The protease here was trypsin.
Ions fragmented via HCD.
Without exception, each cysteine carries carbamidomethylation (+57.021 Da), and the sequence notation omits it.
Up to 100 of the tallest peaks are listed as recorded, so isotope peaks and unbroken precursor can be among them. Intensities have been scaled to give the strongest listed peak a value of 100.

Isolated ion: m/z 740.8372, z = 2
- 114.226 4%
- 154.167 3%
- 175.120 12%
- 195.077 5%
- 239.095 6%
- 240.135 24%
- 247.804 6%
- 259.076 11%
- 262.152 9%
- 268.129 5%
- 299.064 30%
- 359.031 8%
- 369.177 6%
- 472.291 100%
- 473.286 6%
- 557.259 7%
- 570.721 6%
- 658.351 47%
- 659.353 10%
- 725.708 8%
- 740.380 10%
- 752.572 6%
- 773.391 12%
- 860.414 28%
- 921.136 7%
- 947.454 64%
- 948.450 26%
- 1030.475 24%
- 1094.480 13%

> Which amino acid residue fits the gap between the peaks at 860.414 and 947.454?
For a gap of 87.040, the match is serine (S), with residue mass 87.032.

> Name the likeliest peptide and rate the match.
GSLEM(ox)SSDGEPLSR (secure)

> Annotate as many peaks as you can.
472.291: y4, 947.454: y9, 658.351: y6, 860.414: y8, 948.450: y9 isotope, 240.135: b3-H2O, 1094.480: y10, 175.120: y1, 773.391: y7, 659.353: y6 isotope, 262.152: y2, 557.259: b6-CH4SO, 369.177: b4-H2O